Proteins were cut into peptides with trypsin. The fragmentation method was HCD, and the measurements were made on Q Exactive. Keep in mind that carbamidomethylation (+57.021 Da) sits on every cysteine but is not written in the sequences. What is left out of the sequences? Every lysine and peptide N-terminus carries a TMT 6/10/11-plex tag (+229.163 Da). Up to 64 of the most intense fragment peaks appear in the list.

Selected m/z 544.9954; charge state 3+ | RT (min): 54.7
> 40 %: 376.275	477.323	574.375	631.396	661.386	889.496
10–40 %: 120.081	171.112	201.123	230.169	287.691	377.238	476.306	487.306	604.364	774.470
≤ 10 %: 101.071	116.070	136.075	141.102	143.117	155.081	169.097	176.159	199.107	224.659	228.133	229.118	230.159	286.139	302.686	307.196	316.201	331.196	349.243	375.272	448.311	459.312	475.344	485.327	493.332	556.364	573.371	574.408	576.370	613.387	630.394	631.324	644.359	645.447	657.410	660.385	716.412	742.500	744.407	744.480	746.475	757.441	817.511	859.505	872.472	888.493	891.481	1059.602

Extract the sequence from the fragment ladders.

The precursor ion (m/z 544.9954, charge 3+) has a neutral mass of 1631.964 Da.

In the y series, reading runs from the C-terminus and begins at water plus a proton (19.018):
y1 376.275: +357.257 = K(+229.16)
y2 477.323: +101.048 = T
y3 574.375: +97.052 = P
y4 631.396: +57.021 = G
y5 744.480: +113.084 = L/I
y6 859.505: +115.025 = D
MH+ exceeds the last y ion by 773.47, corresponding to a gap that this step does not resolve

Beginning at a proton (1.007), read the b ions from the N-terminus:
b1 377.238: +376.231 = F with the terminal +229.16
b2 476.306: +99.068 = V
b3 604.364: +128.058 = Q
b4 661.386: +57.022 = G
b5 774.470: +113.084 = L/I
b6 889.496: +115.026 = D
b8 1059.602: +170.106 = a gap (could be A + V, or G + L/I, in either order)
What is left from the last b ion to MH+ less water: 555.36 = a gap that this step does not resolve

Answer: the peptide is FVQGLDIGPTK, with calculated mass 1631.965 Da. The mass differences alone cannot distinguish L from I.

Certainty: high, 99%
Assigned peaks: {"b6": 889.496, "y4": 631.396, "y3": 574.375, "b4": 661.386, "y2": 477.323, "y1": 376.275, "b2": 476.306, "b3": 604.364, "b1": 377.238, "whole tag": 230.169, "y3++": 287.691, "internal GL": 171.112, "internal LD-CO": 201.123, "imm. F": 120.081, "b5": 774.470, "internal GL-CO": 143.117, "a5": 746.475, "internal GP": 155.081, "a1": 349.243, "a2": 448.311, "b4-NH3": 644.359, "y2-H2O": 459.312, "imm. Q": 101.071, "internal GLD": 286.139, "y4-H2O++": 307.196, "internal LD": 229.118, "a3": 576.370, "y5": 744.480, "y4-H2O": 613.387, "b5-NH3": 757.441, "y3-H2O": 556.364, "y2-H2O++": 230.159, "b6-NH3": 872.472, "y6": 859.505, "internal PT": 199.107, "y4++": 316.201, "b8": 1059.602, "internal VQ": 228.133}